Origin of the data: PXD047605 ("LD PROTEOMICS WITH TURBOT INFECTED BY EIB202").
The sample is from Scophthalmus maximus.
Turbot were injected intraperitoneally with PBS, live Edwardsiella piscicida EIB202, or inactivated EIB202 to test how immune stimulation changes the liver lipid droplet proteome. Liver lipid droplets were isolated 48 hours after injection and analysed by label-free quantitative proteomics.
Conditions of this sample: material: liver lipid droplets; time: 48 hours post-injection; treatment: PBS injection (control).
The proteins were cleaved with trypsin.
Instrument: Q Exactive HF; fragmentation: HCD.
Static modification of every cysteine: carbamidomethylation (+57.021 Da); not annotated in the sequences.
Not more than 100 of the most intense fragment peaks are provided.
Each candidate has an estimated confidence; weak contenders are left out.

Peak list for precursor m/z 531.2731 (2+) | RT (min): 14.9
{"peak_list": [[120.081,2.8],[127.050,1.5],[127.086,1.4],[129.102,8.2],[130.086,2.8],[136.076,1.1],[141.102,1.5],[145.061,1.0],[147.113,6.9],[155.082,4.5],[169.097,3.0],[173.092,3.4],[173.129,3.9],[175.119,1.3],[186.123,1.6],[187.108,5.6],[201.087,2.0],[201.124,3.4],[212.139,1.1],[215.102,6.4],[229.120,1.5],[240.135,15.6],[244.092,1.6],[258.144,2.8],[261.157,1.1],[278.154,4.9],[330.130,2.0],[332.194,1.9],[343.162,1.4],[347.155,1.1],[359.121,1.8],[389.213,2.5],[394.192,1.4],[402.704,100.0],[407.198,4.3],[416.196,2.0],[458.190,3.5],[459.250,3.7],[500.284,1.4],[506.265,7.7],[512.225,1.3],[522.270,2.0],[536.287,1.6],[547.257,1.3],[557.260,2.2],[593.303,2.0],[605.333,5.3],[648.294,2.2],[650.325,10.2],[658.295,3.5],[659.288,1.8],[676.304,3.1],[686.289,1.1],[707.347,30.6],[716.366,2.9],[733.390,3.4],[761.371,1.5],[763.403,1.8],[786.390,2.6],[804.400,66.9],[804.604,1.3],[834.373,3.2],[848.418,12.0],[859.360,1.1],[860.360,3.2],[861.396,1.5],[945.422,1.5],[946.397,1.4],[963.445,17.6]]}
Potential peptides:
#1 GSLPGGGFGGQK | confident
Formula: C46H72N14O15 | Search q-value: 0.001 | Measured neutral mass: 1060.532 Da
Assigned peaks: 120.081 immonium F, 127.050 b2-H2O, 127.086 PG-CO internal, 129.102 y1-H2O, 130.086 y1-NH3, 145.061 b2, 147.113 y1, 155.082 PG internal, 173.129 SL-CO internal, 201.124 SL internal, 240.135 b3-H2O, 258.144 b3, 332.194 y3, 389.213 y4, 394.192 y9-NH3++, 402.704 y9++, 416.196 PGGGF internal, 459.250 y10++, 522.270 p-H2O++, 536.287 y5, 593.303 y6, 650.325 y7, 707.347 y8, 804.400 y9